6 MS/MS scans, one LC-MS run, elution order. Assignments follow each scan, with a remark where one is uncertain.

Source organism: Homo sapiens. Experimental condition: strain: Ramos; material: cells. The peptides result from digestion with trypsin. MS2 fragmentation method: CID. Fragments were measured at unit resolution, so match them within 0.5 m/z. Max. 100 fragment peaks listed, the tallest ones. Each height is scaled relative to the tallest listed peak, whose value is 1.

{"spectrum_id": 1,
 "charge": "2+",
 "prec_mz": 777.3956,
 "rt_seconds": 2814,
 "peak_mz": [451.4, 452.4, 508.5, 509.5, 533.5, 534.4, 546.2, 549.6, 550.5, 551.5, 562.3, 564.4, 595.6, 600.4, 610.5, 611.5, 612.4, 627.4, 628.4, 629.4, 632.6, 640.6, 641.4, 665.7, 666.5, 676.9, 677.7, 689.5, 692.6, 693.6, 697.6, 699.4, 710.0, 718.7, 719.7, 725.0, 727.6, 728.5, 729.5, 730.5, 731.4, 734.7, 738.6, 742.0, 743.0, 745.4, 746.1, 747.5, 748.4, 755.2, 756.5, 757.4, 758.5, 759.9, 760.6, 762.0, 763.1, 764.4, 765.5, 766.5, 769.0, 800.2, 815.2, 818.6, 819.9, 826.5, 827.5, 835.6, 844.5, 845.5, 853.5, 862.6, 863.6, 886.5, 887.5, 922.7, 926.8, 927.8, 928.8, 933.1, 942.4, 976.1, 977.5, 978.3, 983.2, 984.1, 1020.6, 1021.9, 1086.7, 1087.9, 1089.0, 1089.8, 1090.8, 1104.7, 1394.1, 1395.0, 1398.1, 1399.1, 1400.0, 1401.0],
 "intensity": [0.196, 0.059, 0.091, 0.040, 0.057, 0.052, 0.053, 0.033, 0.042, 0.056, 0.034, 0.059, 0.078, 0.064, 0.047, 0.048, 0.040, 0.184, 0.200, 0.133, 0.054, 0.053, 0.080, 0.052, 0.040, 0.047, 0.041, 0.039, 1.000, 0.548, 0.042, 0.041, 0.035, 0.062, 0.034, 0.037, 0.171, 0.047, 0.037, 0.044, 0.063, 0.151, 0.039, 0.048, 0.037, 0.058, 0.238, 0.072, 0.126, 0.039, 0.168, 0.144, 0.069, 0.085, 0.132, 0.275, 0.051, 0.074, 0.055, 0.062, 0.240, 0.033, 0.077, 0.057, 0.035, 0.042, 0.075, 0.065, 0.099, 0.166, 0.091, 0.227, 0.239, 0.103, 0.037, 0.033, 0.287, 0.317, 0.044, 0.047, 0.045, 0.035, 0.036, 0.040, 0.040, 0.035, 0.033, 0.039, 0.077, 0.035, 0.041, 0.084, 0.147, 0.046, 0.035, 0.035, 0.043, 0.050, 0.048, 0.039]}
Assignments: 451.4 is y1+ +K[TMTpro], 508.5 is y2+ +G, 595.6 is y3+ +S, 692.6 is y4+ +P, 926.8 is y6+ +FS, 1089.8 is y7+ +Y, 628.4 is b5+, 862.6 is b7+ +FS, 844.5 is b7-H2O+, 452.4 is y1+ M+1, 509.5 is y2+ M+1, 693.6 is y4+ M+1
Ranked matches:
- SDVYYFSPSGK[TMTpro] | 99%
Modifications: a TMTpro tag on K11 | Elemental formula: C66[13C]7H105N13[15N]2O22 | Explained intensity: 31% | Bonds covered: 6 of 10 | Taxon: Homo sapiens | Observed mass: 1552.777 Da | Stretches of unproven order: S1-Y4, F6-S7

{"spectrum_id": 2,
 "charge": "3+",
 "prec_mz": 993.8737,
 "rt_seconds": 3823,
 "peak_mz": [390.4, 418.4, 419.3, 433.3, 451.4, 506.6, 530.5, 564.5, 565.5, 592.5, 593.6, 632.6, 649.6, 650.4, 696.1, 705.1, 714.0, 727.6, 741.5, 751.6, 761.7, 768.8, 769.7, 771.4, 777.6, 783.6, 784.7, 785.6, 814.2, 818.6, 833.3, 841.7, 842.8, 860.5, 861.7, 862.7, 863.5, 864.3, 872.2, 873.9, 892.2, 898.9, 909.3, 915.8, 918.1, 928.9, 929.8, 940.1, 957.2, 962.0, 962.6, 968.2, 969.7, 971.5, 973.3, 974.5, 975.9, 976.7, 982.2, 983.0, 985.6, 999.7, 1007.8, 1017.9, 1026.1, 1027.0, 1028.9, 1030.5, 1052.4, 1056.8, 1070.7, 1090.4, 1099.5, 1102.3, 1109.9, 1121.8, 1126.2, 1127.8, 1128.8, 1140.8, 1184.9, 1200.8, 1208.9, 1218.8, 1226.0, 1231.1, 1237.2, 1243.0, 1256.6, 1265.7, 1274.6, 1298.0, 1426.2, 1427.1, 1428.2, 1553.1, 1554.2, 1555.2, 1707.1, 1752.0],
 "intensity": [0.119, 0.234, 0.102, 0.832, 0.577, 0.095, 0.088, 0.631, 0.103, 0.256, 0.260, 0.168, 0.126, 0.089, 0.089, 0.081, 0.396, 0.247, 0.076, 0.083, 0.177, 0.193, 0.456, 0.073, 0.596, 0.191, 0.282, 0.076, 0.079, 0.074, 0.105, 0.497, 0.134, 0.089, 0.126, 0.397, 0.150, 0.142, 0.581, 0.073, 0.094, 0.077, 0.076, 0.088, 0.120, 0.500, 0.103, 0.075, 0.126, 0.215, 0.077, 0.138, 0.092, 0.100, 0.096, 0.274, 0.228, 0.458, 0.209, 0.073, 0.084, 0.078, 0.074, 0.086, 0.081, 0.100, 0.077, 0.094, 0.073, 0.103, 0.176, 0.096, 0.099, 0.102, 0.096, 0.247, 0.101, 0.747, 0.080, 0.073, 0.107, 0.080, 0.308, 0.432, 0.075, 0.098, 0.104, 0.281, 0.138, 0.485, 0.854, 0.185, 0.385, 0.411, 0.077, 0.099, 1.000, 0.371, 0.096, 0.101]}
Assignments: 451.4 is y1+ +K[TMTpro], 564.5 is y2+ +I, 727.6 is y3+ +Y, 784.7 is y4+ +G, 841.7 is y5+ +G, 928.9 is y6+ +S, 1070.7 is y8+ +AA, 1127.8 is y9+ +G, 1427.1 is y12+ +PTT, 714.0 is y12++, 898.9 is y15++ +LQQ, 962.6 is y16++ +Q, 1099.5 is y19++ +TN[Deamidated]G, 1226.0 is y22++ +GPV, 1274.6 is y23++ +P, 433.3 is b1+ +[TMTpro]-Q, 530.5 is b2+ +P, 783.6 is b5+ +GPV, 1056.8 is b8+ +TN[Deamidated]G, 1184.9 is b9+ +Q, 1298.0 is b10+ +L, 1426.2 is b11+ +Q, 1554.2 is b12+ +Q, 777.6 is b12++, 1752.0 is b14+ +PT, 1027.0 is b18++, 1208.9 is b22++, 1017.9 is b18-H2O++, 565.5 is y2+ M+1, 785.6 is y4+ M+1, 842.8 is y5+ M+1, 929.8 is y6+ M+1, 1128.8 is y9+ M+1, 1428.2 is y12+ M+1
Ranked matches:
- [TMTpro]-QPGPVTN[Deamidated]GQLQQPTTGAASGGYIK[TMTpro] | 90%
Modifications: a TMTpro tag on the N-terminus, deamidation on N7 and a TMTpro tag on K24 | Elemental formula: C118[13C]14H213N31[15N]4O42 | Explained intensity: 50% | Bonds covered: 17 of 23 | Taxon: Homo sapiens | Observed mass: 2978.599 Da | Stretches of unproven order: G3-V5, T6-G8, P13-T14

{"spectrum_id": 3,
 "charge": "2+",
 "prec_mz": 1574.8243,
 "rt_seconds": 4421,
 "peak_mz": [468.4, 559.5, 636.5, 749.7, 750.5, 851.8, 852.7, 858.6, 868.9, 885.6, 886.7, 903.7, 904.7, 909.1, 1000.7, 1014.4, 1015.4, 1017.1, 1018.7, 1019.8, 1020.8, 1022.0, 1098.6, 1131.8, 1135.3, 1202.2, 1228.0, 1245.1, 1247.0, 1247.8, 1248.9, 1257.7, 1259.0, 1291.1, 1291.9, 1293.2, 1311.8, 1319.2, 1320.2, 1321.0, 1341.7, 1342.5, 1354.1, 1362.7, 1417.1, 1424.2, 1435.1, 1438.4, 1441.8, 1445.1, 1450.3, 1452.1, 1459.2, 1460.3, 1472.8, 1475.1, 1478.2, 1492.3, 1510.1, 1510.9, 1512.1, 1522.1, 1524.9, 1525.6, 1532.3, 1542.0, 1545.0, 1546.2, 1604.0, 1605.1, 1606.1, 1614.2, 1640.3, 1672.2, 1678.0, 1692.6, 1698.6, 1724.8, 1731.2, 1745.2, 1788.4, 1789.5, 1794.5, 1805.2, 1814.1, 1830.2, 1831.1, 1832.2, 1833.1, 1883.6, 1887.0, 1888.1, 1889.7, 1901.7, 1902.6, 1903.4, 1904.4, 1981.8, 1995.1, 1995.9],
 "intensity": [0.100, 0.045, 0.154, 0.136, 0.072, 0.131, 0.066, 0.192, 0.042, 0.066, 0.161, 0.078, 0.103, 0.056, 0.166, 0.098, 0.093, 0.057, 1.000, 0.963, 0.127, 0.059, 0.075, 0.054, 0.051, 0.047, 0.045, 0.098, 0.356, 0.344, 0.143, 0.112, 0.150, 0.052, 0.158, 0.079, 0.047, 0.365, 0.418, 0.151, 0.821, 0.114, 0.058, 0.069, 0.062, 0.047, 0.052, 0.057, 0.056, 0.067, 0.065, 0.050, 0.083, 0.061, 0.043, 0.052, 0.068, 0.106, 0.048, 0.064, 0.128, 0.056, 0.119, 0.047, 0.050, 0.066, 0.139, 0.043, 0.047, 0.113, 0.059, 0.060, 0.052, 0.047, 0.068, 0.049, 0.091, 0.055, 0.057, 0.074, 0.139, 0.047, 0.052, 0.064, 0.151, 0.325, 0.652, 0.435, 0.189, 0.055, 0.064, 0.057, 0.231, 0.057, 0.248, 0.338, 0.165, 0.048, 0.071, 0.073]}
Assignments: 1018.7 is y9+, 1247.0 is y11+ +ID, 1604.0 is y14+ +NQD, 1830.2 is y16+ +PE, 1131.8 is y17++ +K[TMTpro], 468.4 is b1+ +[TMTpro]-Y, 636.5 is b3+ +PA, 749.7 is b4+ +L, 886.7 is b5+ +H, 1319.2 is b6+ +K[TMTpro], 1545.0 is b8+ +PE, 1000.7 is y9-H2O+, 1472.8 is y13-NH3+, 868.9 is b5-H2O+, 858.6 is a5+, 1291.1 is a6+, 750.5 is b4+ M+1, 1247.8 is y11+ M+1, 1546.2 is b8+ M+1
Ranked matches:
- [TMTpro]-YPALHK[TMTpro]PENQDIDWGALEGETR via the M+1 peak | 70%
Observed mass: 3147.634 Da (M+1 peak)

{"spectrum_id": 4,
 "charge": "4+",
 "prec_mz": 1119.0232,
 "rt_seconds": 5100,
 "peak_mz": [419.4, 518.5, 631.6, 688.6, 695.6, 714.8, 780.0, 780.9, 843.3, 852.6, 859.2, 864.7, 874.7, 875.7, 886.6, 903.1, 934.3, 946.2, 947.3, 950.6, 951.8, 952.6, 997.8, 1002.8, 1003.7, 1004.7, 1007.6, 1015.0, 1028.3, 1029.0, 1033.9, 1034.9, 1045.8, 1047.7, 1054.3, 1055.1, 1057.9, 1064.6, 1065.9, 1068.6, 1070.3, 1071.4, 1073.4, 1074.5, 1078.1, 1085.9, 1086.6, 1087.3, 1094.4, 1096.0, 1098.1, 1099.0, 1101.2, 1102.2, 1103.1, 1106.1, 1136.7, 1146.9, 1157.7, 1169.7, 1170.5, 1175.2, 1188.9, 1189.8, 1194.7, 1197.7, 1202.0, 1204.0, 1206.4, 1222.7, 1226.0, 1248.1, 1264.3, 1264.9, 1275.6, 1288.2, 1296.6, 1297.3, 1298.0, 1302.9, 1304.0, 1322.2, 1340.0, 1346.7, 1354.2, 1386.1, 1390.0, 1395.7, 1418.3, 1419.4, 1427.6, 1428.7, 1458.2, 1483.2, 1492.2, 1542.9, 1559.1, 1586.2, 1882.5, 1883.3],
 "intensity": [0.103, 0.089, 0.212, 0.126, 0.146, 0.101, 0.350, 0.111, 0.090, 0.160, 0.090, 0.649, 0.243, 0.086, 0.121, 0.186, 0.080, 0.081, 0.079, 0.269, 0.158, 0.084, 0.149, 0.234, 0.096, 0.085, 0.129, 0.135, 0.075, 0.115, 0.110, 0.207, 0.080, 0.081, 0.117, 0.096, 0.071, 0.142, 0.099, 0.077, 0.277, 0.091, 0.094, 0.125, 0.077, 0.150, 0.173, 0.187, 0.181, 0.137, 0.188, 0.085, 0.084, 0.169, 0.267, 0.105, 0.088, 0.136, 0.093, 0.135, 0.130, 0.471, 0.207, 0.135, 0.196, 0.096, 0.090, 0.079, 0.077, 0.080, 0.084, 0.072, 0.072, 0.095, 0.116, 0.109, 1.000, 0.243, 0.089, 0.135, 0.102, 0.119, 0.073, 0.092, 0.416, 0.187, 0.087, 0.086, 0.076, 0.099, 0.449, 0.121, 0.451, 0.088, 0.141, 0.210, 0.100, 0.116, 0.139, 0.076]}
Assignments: 950.6 is y9+, 1428.7 is y13+, 1197.7 is y22++, 1248.1 is y23++ +T, 1296.6 is y24++ +P, 1354.2 is y25++ +D, 1427.6 is y26++ +F, 1492.2 is y27++ +E, 419.4 is b1+ +[TMTpro]-N, 518.5 is b2+ +V, 631.6 is b3+ +L, 688.6 is b4+ +G, 874.7 is b5+ +W, 1002.8 is b6+ +Q, 1188.9 is b8+ +DA, 1302.9 is b9+ +N, 1542.9 is y28++ or y14-NH3+, 875.7 is b5+ M+1, 951.8 is y9+ M+1, 1003.7 is b6+ M+1, 1189.8 is b8+ M+1, 1304.0 is b9+ M+1
Ranked matches:
- [TMTpro]-NVLGWQDANSTEFDPTTSHPVVVDMPEHN[Deamidated]PGQM[Oxidation]GGTMR | 30%
- [TMTpro]-NVLGWQDANSTEFDPTTSHPVVVDMPEHNPGQ[Deamidated]M[Oxidation]GGTMR | 25%
- [TMTpro]-NVLGWQDANSTEFDPTTSHPVVVDMPEHNPGQM[Oxidation]GGTMR via the M+1 peak | 10%
- [TMTpro]-NVLGWQDAN[Deamidated]STEFDPTTSHPVVVDMPEHNPGQM[Oxidation]GGTMR | 10%
A deamidated peptide is hard to tell from a heavier isotope of the unmodified one.
Observed mass: 4472.064 Da

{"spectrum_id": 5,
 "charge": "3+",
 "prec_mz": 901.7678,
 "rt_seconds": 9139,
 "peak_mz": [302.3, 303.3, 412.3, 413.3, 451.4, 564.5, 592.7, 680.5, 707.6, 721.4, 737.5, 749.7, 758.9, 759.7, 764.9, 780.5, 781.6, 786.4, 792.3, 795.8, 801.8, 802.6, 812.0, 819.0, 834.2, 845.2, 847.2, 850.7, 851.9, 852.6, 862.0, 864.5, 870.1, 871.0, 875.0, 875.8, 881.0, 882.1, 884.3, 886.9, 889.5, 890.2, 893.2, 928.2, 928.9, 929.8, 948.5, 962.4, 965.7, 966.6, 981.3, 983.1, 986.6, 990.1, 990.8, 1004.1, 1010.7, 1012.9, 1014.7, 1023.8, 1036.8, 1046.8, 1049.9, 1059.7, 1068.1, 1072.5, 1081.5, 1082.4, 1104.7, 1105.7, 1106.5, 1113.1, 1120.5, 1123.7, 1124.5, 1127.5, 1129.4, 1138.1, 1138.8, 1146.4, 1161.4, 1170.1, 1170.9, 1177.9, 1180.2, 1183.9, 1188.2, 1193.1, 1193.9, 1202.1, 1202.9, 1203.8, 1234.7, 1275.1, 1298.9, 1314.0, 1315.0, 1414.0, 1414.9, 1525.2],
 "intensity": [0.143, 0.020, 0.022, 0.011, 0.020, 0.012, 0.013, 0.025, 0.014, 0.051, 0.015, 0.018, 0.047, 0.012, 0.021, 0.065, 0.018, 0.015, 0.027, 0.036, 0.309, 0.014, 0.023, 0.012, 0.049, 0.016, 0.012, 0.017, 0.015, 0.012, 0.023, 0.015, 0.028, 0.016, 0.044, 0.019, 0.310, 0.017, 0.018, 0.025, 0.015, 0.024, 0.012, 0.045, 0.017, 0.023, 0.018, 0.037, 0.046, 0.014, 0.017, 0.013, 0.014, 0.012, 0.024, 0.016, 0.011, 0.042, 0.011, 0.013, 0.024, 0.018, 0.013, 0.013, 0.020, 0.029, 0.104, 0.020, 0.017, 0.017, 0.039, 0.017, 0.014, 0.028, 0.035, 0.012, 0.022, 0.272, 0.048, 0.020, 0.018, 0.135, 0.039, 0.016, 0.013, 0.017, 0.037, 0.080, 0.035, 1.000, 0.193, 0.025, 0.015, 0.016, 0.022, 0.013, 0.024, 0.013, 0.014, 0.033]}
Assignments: 302.3 is y2+ +PW, 870.1 is y14++, 801.8 is b18+++, 412.3 is y3-H2O+, 1193.1 is b18-NH3++ or b18-H2O++
Ranked matches:
- [TMTpro]-VM[Oxidation]EGLDAFDDLMQHTHIQPW | 75%
Observed mass: 2702.282 Da

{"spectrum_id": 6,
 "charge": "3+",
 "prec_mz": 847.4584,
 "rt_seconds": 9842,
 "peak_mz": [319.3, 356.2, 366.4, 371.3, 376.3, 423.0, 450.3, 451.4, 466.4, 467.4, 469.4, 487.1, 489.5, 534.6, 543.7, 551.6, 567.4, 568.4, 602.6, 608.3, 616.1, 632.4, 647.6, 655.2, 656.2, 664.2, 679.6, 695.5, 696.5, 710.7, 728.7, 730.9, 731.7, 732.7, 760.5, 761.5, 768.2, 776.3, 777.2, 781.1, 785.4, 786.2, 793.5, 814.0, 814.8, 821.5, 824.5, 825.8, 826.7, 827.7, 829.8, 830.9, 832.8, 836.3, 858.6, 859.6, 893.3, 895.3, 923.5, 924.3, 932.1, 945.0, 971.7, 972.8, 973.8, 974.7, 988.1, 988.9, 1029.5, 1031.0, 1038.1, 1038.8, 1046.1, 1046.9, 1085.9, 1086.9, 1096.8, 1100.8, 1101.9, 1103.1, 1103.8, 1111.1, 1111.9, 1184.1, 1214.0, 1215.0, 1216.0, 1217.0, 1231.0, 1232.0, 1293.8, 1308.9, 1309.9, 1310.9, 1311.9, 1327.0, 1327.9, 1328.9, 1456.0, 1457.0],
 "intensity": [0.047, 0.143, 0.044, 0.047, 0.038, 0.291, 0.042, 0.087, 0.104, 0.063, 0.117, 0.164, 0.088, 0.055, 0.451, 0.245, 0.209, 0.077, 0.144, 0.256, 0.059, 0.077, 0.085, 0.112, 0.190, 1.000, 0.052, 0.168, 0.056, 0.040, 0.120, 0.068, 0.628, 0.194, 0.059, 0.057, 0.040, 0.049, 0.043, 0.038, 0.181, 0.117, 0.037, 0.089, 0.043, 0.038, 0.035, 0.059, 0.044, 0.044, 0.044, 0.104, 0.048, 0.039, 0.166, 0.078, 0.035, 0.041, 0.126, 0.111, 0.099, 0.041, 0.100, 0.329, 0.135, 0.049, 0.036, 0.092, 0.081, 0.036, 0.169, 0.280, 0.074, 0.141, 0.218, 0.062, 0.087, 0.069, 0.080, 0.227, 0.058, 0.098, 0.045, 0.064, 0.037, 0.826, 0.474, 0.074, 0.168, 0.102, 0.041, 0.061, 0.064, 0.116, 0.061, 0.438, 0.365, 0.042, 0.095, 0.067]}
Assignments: nothing assigned
Ranked matches: unidentified
Observed mass: 2539.353 Da